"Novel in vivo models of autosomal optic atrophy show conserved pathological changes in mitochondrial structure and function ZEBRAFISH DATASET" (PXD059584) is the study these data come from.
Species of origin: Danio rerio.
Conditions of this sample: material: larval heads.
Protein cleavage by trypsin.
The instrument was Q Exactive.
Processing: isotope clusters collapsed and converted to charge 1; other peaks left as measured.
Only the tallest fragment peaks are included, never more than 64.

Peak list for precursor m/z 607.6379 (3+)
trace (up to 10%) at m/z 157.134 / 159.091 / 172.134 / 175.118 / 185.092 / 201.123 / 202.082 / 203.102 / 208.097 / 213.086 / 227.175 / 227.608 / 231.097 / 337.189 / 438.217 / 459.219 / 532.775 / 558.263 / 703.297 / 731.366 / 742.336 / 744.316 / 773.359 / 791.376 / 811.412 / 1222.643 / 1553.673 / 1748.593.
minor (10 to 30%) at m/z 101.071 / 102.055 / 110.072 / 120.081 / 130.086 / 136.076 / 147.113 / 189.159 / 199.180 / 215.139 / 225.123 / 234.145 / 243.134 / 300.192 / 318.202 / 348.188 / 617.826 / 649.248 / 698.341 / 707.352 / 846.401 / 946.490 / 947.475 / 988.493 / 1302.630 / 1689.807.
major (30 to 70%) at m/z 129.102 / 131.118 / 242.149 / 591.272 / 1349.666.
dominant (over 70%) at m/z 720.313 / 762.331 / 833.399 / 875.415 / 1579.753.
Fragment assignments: 147.113 is y1+ +K; 234.145 is y2+ +S; 348.188 is y3+ +N; 591.272 is y5+ +DQ; 720.313 is y6+ +E; 833.399 is y7+ +L; 946.490 is y8+ +L; 649.248 is b5+; 762.331 is b6+ +I; 875.415 is b7+ +L; 438.217 is b7++; 988.493 is b8+ +L; 129.102 is y1-H2O+; 130.086 is y1-NH3+; 459.219 is y4-NH3+; 744.316 is b6-H2O+; 199.180 is internal-IL-CO; 202.082 is internal-NS; 215.139 is internal-LE-CO; 225.123 is internal-LE-H2O; 227.175 is internal-IL; 243.134 is internal-LE; 101.071 is imm(Q); 102.055 is imm(E)
Likeliest peptide: KM[Oxidation]EEDILLLEDQNSK
How sure: very strong, 99%
Elemental formula: C76H129N19O30S | Precursor error: +2.5 ppm | Explained intensity: 55% | Backbone bonds with an ion: 9 of 14 | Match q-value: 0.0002 | Organism: Danio rerio | Order not fixed by the main ion series: K1-D5, D11-Q12